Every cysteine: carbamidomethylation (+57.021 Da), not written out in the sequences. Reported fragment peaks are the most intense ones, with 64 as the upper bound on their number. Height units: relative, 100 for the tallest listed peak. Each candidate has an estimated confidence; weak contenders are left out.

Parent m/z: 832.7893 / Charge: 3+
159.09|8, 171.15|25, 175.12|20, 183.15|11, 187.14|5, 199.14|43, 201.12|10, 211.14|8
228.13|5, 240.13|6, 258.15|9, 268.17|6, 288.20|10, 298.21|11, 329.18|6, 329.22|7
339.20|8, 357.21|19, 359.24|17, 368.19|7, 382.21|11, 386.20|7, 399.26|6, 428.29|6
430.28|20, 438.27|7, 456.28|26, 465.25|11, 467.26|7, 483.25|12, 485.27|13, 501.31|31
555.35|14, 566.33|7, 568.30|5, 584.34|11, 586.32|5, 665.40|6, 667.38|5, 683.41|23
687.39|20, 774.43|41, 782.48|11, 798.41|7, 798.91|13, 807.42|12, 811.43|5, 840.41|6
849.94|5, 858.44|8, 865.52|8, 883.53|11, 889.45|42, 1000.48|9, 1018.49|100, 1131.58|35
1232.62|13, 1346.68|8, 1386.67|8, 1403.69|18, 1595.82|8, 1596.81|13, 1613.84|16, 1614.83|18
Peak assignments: y1+ +R at 175.12, y2+ +I at 288.20, y3+ +A at 359.24, y4+ +A at 430.28, y5+ +A at 501.31, y6+ +W at 687.39, y7+ +S at 774.43, y8+ +D at 889.45, y9+ +E at 1018.49, y10+ +I at 1131.58, y11+ +T at 1232.62, y12+ +N at 1346.68, y13+ +G at 1403.69, y15+ +PL at 1613.84, y15++ at 807.42, b2+ +VV at 199.14, b3+ +V at 298.21, b4+ +T at 399.26, b5+ +G at 456.28, b6+ +V at 555.35, b8+ +GA at 683.41, b9+ +V at 782.48, b10+ +T at 883.53, y9-H2O+ at 1000.48, y13-NH3+ at 1386.67, y15-H2O+ at 1595.82, y15-NH3+ at 1596.81, y15-H2O++ at 798.41, y15-NH3++ at 798.91, b5-H2O+ at 438.27, b8-H2O+ at 665.40, b10-H2O+ at 865.52, a2+ at 171.15, int(PL-CO) at 183.15, int(VT) at 201.12, int(PL) at 211.14, int(VGA) at 228.13, int(VTG-H2O) at 240.13, int(VTG) at 258.15, int(PLG) at 268.17, int(NTI) at 329.18, int(VVTG) at 357.21, int(PLGN) at 382.21, int(LGNT) at 386.20, Imm-W at 159.09, y15+ isotope at 1614.83
Top candidate: VVVTGVGAVTPLGNTIEDSWAAAIR
Posterior probability: 99%
Runners-up: -
Mods: none
Elemental formula: C111H182N30O35
Calculated mass: 2495.3384 Da
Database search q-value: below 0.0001
From protein: 3-oxoacyl-[acyl-carrier-protein] synthase 2 (fabF, Q6MLJ9)
Position in protein: 15-39

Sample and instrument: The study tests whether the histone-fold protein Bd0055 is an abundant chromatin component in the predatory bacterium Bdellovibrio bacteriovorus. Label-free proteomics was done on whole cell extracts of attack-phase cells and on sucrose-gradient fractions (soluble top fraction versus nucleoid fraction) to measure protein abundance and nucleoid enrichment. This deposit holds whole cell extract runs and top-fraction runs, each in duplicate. Recorded for this sample: organism: Bdellovibrio bacteriovorus; material: cells; extract: whole cell extract; method: Q Exactive, HCD, 120 min gradient. The sample was digested using trypsin. Fragmentation was done with HCD.